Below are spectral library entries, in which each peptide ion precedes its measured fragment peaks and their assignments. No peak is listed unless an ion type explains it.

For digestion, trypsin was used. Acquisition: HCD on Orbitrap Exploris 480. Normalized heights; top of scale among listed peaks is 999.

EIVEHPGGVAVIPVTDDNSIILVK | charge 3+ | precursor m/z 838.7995
110.071 87 H immonium
129.102 84 y1-H2O
130.086 64 y1-NH3
147.113 143 y1
169.133 465 PV-CO internal
197.128 259 PV internal
215.139 99 a2
243.134 63 b2
246.182 96 y2
298.176 83 PVT internal
359.265 93 y3
382.209 46 PGGVA internal
413.203 71 PVTD internal
472.349 108 y4
481.279 69 PGGVAV internal
486.251 36 b10-H2O²⁺
495.256 120 b10²⁺
528.232 59 PVTDD internal
544.789 37 b11²⁺
580.308 87 a5
590.293 51 b5-H2O
608.303 235 b5
648.362 63 y12-H2O²⁺
657.369 311 y12²⁺
672.464 41 y6
786.507 81 y7
801.388 55 b8-H2O
819.395 48 b8
900.456 164 b9-H2O
901.538 75 y8
918.467 166 b9
961.510 39 a10
971.495 189 b10-H2O
989.504 720 b10
1016.563 142 y9
1060.578 112 a11
1070.563 125 b11-H2O
1088.573 999 b11
1117.609 540 y10
1173.663 53 a12
1183.646 53 b12-H2O
1201.657 467 b12
1216.678 122 y11
1313.730 740 y12
Estimated confidence: secure

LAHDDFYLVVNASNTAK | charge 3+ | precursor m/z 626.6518
110.071 101 H immonium
120.081 77 F immonium
129.102 42 y1-H2O
136.076 407 Y immonium
147.113 68 y1
158.093 42 NA-CO internal
171.149 84 VV-CO internal
185.165 41 LV-CO internal
186.087 57 NA internal
199.144 41 VV internal
213.160 36 LV internal
214.119 88 VN internal
216.098 39 NT internal
218.150 55 y2
253.093 35 HD internal
285.119 37 SNT-H2O internal
285.156 30 VNA internal
303.131 31 SNT internal
319.197 120 y3
322.187 71 b3
368.119 48 HDD internal
431.690 33 b7²⁺
433.240 107 y4
437.214 33 b4
439.157 36 AHDD internal
502.262 34 y5-H2O
515.188 32 HDDF internal
520.272 301 y5
534.231 47 b5-H2O
552.241 132 b5
591.309 290 y6
671.313 107 a6
681.294 50 b6-H2O
687.341 46 y7-H2O
688.326 147 y7-NH3
699.309 378 b6
705.352 834 y7
787.394 95 y8-NH3
804.420 626 y8
834.377 154 a7
844.358 48 b7-H2O
862.372 999 b7
886.464 28 y9-NH3
903.487 202 y9
947.461 105 a8
975.456 638 b8
1016.569 43 y10
1046.532 32 a9
1074.525 191 b9
Estimated confidence: secure

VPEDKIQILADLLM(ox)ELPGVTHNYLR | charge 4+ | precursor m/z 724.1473
136.076 63 Y immonium
169.134 63 a2
175.119 55 y1
197.129 78 b2
199.181 53 IL-CO internal
201.124 56 VT internal
211.144 31 LP internal
215.139 36 EL-CO internal
227.103 42 PE internal
227.176 47 IL internal
229.119 46 DL internal
242.150 39 IQ internal
243.134 31 EL internal
254.150 31 PGV internal
259.076 33 M(ox)E-H2O internal
261.127 52 LM(ox) internal
277.086 127 M(ox)E internal
300.156 81 LAD internal
326.171 56 b3
390.170 183 LM(ox)E internal
402.210 41 y6²⁺
462.264 49 b8²⁺
470.223 32 PEDK internal
480.254 32 y8²⁺
503.252 49 LLM(ox)E internal
520.275 40 y13³⁺
528.783 421 y9²⁺
565.308 57 y4
585.326 83 y10²⁺
611.837 172 b11²⁺
668.379 70 b12²⁺
702.364 79 y5
711.365 38 PEDKIQ internal
779.908 53 y13²⁺
803.414 162 y6
810.435 42 b7
902.483 36 y7
923.518 75 b8
929.477 33 y16²⁺
959.507 80 y8
1039.532 41 y9-NH3
1056.558 999 y9
1169.643 63 y10
1222.662 40 b11
1298.687 59 y11
Estimated confidence: probable

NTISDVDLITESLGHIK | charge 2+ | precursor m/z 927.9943
110.071 999 H immonium
129.102 602 y1-H2O
130.086 191 y1-NH3
147.113 339 y1
188.103 231 a2
198.087 291 b2-H2O
216.098 645 b2
311.172 316 b3-H2O
326.171 198 ITE-H2O internal
329.182 204 b3
344.181 233 ITE internal
454.277 172 y4
654.394 167 y6
884.485 472 y8
997.571 304 y9
1110.657 174 y10
1225.681 404 y11
1324.754 155 y12
1526.809 380 y14
Estimated confidence: secure

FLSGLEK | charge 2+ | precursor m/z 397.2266
120.081 999 F immonium
129.102 75 y1-H2O
130.086 48 y1-NH3
143.118 16 GL-CO internal
147.113 95 y1
171.113 16 GL internal
233.165 393 a2
243.134 32 LE internal
258.145 213 y2-H2O
261.160 41 b2
276.156 117 y2
387.186 49 SGLE internal
389.240 40 y3
446.261 80 y4
515.282 36 y5-H2O
533.292 544 y5
628.367 31 y6-H2O
646.377 163 y6
Estimated confidence: secure